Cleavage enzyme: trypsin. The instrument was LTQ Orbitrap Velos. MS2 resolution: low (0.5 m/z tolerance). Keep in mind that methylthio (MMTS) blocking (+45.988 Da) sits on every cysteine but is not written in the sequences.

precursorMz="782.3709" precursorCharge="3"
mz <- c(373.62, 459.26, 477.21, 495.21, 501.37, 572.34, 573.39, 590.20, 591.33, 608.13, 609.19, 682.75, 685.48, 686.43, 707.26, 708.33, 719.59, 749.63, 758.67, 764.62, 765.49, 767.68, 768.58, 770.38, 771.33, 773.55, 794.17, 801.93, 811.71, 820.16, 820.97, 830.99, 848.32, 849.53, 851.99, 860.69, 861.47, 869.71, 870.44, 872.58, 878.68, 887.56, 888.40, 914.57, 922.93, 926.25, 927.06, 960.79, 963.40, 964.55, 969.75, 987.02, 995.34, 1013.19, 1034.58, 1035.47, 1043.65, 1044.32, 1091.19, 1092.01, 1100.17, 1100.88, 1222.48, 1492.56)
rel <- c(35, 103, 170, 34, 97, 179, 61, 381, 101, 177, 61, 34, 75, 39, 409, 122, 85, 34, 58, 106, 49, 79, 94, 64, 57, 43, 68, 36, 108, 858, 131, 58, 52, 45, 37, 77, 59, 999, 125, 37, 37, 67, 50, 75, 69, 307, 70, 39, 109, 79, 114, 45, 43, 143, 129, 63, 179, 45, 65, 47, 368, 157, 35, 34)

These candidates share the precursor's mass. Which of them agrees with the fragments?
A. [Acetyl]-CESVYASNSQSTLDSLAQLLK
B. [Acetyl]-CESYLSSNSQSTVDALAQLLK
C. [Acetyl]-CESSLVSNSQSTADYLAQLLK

Option C.

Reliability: secure, 99%
Ions assigned: y4 at 501.37, y5 at 572.34, y6 at 685.48, y8 at 963.40, y9 at 1034.58, y13 2+ at 719.59, y15 2+ at 820.16, y16 2+ at 869.71, y17 2+ at 926.25, y18 2+ at 969.75, y19 2+ at 1013.19, b4 at 495.21, b5 at 608.13, b6 at 707.26, b7 at 794.17, b9 at 995.34, b15 2+ at 830.99, b16 2+ at 887.56, b17 2+ at 922.93, b18 2+ at 987.02, b19 2+ at 1043.65, b20 2+ at 1100.17, b5-H2O at 590.20, b13-H2O 2+ at 682.75, y5 isotope at 573.39, b5-H2O isotope at 591.33, b5 isotope at 609.19, y6 isotope at 686.43, b6 isotope at 708.33, y8 isotope at 964.55, y9 isotope at 1035.47